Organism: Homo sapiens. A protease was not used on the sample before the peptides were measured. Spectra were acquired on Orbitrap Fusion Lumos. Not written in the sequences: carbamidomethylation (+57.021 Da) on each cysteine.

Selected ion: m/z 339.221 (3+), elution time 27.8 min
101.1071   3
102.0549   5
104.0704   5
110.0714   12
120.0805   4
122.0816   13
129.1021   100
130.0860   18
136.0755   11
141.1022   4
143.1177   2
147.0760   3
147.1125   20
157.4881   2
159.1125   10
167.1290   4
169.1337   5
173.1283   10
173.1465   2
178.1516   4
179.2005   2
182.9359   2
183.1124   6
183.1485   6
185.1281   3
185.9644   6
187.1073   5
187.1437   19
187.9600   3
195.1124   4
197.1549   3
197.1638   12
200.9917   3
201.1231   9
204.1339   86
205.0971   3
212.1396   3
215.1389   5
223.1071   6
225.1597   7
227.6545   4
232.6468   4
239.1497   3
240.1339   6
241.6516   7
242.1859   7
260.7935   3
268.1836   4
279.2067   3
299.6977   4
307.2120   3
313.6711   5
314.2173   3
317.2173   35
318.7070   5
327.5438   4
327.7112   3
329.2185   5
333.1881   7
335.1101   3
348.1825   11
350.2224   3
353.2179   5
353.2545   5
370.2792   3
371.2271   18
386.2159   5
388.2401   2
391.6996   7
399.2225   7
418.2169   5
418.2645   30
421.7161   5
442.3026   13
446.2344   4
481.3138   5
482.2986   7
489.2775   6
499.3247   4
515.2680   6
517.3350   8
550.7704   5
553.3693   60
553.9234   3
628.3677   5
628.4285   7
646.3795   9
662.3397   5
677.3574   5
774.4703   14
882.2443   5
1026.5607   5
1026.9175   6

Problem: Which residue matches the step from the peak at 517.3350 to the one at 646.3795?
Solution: Subtraction gives 129.0445, which matches the residue mass of glutamate (E) (129.0426).

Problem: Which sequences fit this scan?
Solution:
* KIKEVTLGK (secure, 99%)

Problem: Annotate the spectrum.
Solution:
a1	101.1071
immonium E	102.0549
y1-H2O	129.1021
y1-NH3	130.0860
y1	147.1125
y3^2	159.1125
y2-NH3	187.1073
y4-NH3^2	201.1231
y2	204.1339
b2-NH3	225.1597
b4-NH3^2	241.6516
b2	242.1859
b5^2	299.6977
y3	317.2173
b6^2	350.2224
internal-IKE-H2O	353.2179
b3-NH3	353.2545
b3	370.2792
internal-IKE	371.2271
y4	418.2645
b4-H2O	481.3138
b4-NH3	482.2986
b4	499.3247
y5	517.3350
y6-H2O	628.3677
y6	646.3795
y7	774.4703

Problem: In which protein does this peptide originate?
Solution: Cell division control protein 6 homolog (CDC6, Q99741), residues 476 to 484.